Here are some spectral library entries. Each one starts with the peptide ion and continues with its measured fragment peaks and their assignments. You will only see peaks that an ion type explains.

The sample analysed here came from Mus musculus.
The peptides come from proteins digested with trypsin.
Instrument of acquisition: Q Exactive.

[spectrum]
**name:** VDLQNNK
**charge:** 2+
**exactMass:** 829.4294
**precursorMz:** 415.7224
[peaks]
> 72.081 73.5 <imm(V)>
> 84.045 3.1 <imm(Q-NH3)>
> 84.081 18.1 <imm(K-NH3)>
> 86.097 32.8 <imm(L/I)>
> 101.071 5.1 <imm(Q)>
> 129.102 42.4 <y1-H2O>
> 130.086 5.1 <y1-NH3>
> 147.113 9.2 <y1>
> 187.108 32.0 <a2>
> 201.101 2.3 <internal NN-CO>
> 201.124 16.6 <internal DL-CO>
> 215.103 39.4 <b2>
> 229.095 3.5 <internal NN>
> 229.120 8.2 <internal DL>
> 242.150 15.7 <internal LQ>
> 243.110 7.4 <internal QN>
> 244.130 9.2 <y2-NH3>
> 261.156 31.4 <y2>
> 300.165 3.7 <y5-NH3^2>
> 308.675 4.6 <y5^2>
> 356.191 6.1 <internal LQN>
> 357.184 5.8 <y6-H2O^2>
> 358.173 31.9 <y3-NH3>
> 375.199 100.0 <y3>
> 485.248 25.4 <y4-H2O>
> 486.232 58.5 <y4-NH3>
> 503.260 28.6 <y4>
> 616.341 29.4 <y5>
Reliability: very high

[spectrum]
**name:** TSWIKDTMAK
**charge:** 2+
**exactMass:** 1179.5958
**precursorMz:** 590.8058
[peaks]
> 84.082 8.3 <imm(K-NH3)>
> 86.097 8.5 <imm(L/I)>
> 129.103 20.2 <y1-H2O>
> 130.086 5.1 <y1-NH3>
> 147.113 8.1 <y1>
> 159.092 24.4 <imm(W)>
> 161.092 5.2 <a2>
> 189.087 4.2 <b2>
> 218.150 7.8 <y2>
> 246.125 4.4 <internal SW-CO>
> 274.119 11.5 <internal SW>
> 349.190 4.9 <y3>
> 357.156 21.6 <b3-H2O>
> 375.167 9.4 <b3>
> 387.202 7.2 <internal SWI>
> 450.238 17.5 <y4>
> 488.255 8.2 <b4>
> 496.767 18.4 <y8^2>
> 540.280 13.0 <y9^2>
> 547.255 22.1 <y5-H2O>
> 565.267 38.1 <y5>
> 616.340 6.9 <b5>
> 675.350 5.2 <y6-H2O>
> 693.360 100.0 <y6>
> 731.382 7.9 <b6>
> 788.421 8.1 <y7-H2O>
> 806.444 99.0 <y7>
> 814.403 5.3 <b7-H2O>
> 832.416 9.4 <b7>
> 992.521 34.4 <y8>
Reliability: very high